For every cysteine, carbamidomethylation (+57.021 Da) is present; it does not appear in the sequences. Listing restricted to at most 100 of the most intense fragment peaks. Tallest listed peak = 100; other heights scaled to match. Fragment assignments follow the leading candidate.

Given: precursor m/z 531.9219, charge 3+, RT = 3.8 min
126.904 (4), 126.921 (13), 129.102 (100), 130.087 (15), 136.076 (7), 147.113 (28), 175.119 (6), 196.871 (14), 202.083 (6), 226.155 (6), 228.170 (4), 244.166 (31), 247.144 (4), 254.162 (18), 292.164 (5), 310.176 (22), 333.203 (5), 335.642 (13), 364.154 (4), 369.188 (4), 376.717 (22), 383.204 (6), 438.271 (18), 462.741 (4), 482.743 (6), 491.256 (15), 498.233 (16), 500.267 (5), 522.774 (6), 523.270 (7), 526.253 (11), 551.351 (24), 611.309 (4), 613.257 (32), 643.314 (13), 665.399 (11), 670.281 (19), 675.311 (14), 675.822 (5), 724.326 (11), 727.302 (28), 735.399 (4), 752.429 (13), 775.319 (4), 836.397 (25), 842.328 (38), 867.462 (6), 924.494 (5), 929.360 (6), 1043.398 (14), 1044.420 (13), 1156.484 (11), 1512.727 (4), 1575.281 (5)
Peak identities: y(1) at 147.113, y(2) at 310.176, y(3) at 438.271, y(4) at 551.351, y(5) at 665.399, y(5)(2+) at 333.203, y(6) at 752.429, y(6)(2+) at 376.717, y(7) at 867.462, y(8)(2+) at 462.741, y(9)(2+) at 491.256, b(2) at 254.162, b(3) at 383.204, b(4) at 498.233, b(5) at 613.257, b(6) at 670.281, b(6)(2+) at 335.642, b(7) at 727.302, b(7)(2+) at 364.154, b(8) at 842.328, b(9) at 929.360, b(10) at 1043.398, b(11) at 1156.484, b(13)(2+) at 724.326, y(1)-H2O at 129.102, y(1)-NH3 at 130.087, y(2)-H2O at 292.164, y(6)-NH3 at 735.399, y(9)-NH3(2+) at 482.743, parent-NH3(3+) at 526.253, int. SN at 202.083, imm. Y at 136.076
Assignment: RPEDDGGDSNIKYK
Confidence: confident, 99%
Alternative assignments: none found
Error: +0.5 ppm
Matched intensity: 74%
Bond coverage: 12 of 13
Observed mass: 1592.744 Da
Cleavage: one end was not made by the enzyme

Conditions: Digestion protease: trypsin. The fragments were produced by HCD.